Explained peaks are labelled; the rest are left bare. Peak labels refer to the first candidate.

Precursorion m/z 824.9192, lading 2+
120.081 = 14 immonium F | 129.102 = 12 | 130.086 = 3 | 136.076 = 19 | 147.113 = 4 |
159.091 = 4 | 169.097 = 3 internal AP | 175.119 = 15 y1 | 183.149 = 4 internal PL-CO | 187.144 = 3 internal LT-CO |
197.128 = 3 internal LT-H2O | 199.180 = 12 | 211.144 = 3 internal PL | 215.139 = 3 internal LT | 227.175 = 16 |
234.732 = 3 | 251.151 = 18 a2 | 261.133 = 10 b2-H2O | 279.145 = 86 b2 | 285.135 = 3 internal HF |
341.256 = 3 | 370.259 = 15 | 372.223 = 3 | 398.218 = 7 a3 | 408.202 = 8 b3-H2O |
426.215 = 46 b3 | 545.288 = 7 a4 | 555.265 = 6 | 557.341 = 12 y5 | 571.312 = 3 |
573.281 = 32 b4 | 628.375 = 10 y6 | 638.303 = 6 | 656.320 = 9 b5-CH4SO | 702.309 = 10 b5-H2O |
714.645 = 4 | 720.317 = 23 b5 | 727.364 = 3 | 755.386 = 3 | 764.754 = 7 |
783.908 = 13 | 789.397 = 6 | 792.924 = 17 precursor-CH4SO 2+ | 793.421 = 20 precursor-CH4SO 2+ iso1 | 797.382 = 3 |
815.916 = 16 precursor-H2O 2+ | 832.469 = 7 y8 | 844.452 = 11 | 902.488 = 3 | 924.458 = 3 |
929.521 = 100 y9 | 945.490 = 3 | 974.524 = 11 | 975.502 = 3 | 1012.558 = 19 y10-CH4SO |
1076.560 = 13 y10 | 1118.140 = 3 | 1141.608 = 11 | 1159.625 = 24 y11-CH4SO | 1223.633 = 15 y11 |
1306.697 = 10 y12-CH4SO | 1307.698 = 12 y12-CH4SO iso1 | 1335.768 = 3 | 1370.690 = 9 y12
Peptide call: (+27.99)-LHFFM(+15.99)PGFAPLTAR
Match confidence: 0.90
Modifications: formylation on the N-terminus and oxidation on M5; Theoretical neutral mass: 1647.8232 Da; Share of listed intensity explained: 75%; Cleavages seen: 8 of 13; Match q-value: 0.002

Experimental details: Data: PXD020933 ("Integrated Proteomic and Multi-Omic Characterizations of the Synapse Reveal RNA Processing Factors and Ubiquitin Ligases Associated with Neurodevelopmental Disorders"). Species listed for the study: Homo sapiens and Mus musculus. Experimental condition: strain: hiPSC-derived induced neurons; material: induced neurons; time: 3 weeks; extract: postsynaptic density fraction. Cleaved with trypsin. Spectra were acquired by HCD fragmentation; the instrument was Q Exactive.